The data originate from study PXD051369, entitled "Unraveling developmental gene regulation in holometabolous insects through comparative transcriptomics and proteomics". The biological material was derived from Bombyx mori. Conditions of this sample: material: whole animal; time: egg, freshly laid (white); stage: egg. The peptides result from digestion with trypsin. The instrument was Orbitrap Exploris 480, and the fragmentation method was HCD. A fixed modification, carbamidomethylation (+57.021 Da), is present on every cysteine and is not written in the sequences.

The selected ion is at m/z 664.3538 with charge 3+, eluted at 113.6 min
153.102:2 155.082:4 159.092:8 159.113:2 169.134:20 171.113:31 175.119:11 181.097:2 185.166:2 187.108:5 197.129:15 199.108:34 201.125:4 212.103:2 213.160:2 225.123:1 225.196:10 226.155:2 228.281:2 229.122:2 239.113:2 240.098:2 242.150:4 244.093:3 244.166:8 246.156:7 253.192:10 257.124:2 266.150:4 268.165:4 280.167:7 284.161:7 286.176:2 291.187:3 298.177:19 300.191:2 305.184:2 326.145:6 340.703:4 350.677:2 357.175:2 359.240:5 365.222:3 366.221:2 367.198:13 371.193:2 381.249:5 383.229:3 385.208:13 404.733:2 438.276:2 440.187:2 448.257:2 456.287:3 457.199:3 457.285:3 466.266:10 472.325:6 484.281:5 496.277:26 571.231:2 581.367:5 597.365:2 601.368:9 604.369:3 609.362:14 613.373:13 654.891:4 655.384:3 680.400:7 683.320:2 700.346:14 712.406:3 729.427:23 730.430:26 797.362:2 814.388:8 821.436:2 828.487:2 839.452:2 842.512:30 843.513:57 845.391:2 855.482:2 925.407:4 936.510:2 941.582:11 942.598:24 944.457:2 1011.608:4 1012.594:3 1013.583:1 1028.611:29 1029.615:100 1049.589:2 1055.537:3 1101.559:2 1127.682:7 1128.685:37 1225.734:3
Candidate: (+26)-ILQDIAQQLQNPNNMPK
Probability: 0.40
What each peak is:
mz,ion
225.196,a2
226.155,y2-18
244.166,y2
253.192,b2
350.677,y6^2+
381.249,b3
496.277,b4
581.367,a5
609.362,b5
680.400,b6
683.320,y6-17
700.346,y6
797.362,y7-17
814.388,y7
936.510,b8
1055.537,y9